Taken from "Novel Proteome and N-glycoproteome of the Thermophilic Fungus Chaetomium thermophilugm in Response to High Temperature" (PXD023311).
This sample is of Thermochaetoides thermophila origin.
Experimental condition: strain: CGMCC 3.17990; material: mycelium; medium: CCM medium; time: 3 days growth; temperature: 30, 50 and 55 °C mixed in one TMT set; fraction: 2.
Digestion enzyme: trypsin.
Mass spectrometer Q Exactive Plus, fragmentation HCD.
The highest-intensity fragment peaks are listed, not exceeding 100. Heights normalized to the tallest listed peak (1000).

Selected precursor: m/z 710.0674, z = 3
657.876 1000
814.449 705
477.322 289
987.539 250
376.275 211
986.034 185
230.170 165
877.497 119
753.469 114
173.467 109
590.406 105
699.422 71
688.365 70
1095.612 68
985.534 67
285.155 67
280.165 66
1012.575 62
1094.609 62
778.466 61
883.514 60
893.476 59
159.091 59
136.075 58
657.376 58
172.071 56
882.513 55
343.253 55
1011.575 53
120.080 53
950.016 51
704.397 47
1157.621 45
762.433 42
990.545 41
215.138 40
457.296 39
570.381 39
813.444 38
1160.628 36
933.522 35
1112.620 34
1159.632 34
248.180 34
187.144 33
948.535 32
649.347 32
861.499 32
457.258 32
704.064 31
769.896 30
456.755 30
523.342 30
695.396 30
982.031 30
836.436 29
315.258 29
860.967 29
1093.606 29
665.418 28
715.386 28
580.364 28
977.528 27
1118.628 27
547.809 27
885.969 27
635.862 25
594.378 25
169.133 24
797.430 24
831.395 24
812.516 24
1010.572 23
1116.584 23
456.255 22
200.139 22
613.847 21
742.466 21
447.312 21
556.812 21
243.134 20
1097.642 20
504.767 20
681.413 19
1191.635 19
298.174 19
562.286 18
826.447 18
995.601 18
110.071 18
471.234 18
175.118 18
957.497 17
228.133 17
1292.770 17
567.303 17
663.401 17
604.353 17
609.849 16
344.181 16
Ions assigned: -
Proposed sequence: unidentified
Precursor neutral mass: 2127.180 Da